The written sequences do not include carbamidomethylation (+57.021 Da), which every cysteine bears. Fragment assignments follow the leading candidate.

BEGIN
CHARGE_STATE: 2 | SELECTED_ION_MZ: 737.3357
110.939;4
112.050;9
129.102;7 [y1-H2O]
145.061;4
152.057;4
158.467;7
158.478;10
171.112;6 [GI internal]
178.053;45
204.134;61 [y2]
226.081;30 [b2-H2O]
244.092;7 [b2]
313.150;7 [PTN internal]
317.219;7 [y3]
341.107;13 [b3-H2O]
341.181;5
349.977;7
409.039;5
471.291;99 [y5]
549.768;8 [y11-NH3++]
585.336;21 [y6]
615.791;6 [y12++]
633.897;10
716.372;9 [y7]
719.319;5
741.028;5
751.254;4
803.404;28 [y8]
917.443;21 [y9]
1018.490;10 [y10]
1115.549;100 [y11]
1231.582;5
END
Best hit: ENDPTNSMNPGIGK
Conf.: high
PTMs: none | Elemental formula: C59H96N18O24S | Theoretical neutral mass: 1472.6566 Da | Precursor error: +0.2 ppm | Intensity explained: 77% | Order not fixed by the main ion series: E1-N2, P10-G11, G13-K14

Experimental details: Origin (species): Escherichia coli. Sample conditions: strain: chi1488 (minicell-producing); material: minicells (cell poles); extract: anti-GFP pull-down of MS2-GFP-bound RNA, on-bead tryptic digest. Protein cleavage by trypsin. Instrument for these spectra: Q Exactive Plus. Fragment peaks have been charge-reduced to 1+ wherever their charge could be determined.